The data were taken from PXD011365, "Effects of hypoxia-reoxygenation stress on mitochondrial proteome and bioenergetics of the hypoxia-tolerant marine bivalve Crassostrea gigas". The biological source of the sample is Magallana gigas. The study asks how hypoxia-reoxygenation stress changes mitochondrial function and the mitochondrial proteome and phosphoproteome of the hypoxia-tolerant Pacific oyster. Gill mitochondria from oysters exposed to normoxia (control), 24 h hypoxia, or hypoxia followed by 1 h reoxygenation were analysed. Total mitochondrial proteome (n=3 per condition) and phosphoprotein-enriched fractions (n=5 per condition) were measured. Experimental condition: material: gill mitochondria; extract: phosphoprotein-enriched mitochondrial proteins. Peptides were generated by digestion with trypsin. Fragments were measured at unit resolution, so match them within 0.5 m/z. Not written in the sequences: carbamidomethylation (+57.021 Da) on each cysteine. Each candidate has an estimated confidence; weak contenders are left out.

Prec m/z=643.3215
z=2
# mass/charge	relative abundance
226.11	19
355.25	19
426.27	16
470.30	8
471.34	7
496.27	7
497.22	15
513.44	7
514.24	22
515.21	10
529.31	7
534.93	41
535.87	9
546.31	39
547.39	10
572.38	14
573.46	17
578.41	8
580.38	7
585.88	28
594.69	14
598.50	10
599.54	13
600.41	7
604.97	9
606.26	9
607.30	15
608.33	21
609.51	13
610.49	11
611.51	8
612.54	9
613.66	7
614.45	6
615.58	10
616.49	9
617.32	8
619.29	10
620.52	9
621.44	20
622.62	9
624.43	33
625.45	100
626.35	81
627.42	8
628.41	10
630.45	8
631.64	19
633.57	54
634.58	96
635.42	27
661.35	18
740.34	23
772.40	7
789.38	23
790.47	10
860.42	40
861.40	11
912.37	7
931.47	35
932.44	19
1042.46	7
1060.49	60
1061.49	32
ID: PQEAAQDTGAGLK (firm)
Mods: none | Molecular formula: C53H88N16O21 | Monoisotopic mass: 1284.6310 Da | Intensity explained: 43% | Cleavages seen: 6 of 12 | Measured neutral mass: 1284.628 Da
Marked peaks: 226.11 (b2), 355.25 (b3), 426.27 (b4), 497.22 (b5), 529.31 (y6-NH3), 546.31 (y6), 547.39 (y6 13C), 607.30 (b6-H2O), 608.33 (b6-NH3), 634.58 (precursor-H2O(2+)), 661.35 (y7), 740.34 (b7), 772.40 (y8-NH3), 789.38 (y8), 790.47 (y8 13C), 860.42 (y9), 861.40 (y9 13C), 931.47 (y10), 932.44 (y10 13C), 1042.46 (y11-H2O), 1060.49 (y11), 1061.49 (y11 13C)